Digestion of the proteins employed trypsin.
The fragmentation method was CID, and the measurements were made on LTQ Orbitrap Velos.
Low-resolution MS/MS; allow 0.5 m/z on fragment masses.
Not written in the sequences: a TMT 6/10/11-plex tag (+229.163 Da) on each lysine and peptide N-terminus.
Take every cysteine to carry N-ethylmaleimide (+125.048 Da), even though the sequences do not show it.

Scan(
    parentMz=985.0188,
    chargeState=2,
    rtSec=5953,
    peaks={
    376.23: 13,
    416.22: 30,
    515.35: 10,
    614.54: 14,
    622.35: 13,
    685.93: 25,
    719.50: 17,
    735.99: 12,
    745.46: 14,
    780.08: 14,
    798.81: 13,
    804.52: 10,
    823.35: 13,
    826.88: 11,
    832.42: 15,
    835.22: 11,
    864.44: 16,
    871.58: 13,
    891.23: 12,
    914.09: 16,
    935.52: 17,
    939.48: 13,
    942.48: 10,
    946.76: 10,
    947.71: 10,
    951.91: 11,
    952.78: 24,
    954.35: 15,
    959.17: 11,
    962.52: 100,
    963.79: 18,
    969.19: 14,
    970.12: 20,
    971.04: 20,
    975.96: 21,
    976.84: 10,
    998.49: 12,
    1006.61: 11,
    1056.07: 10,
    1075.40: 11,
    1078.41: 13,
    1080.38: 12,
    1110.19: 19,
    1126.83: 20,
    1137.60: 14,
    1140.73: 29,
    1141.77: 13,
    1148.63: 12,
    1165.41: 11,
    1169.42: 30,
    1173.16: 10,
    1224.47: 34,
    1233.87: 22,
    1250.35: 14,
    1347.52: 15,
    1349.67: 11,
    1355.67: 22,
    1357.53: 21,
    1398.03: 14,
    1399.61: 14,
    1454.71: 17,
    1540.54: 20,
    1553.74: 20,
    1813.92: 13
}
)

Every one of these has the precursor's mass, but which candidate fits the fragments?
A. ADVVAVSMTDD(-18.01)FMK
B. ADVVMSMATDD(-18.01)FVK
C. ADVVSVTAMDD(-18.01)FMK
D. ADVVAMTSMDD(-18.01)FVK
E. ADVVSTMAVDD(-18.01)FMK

B, i.e. ADVVMSMATDD(-18.01)FVK. A count of matched b and y ions gives 9 for A, 19 for B, 9 for C, 12 for D and 8 for E.

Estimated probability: 0.85
Matched peaks:
376.23  y1
416.22  b2
515.35  b3
622.35  y3
719.50  y4
745.46  b5
804.52  a6
832.42  b6
935.52  y6
975.96  prec-18^2
1006.61  y7
1137.60  y8
1224.47  y9
1347.52  b11
1355.67  y10
1454.71  y11
1553.74  y12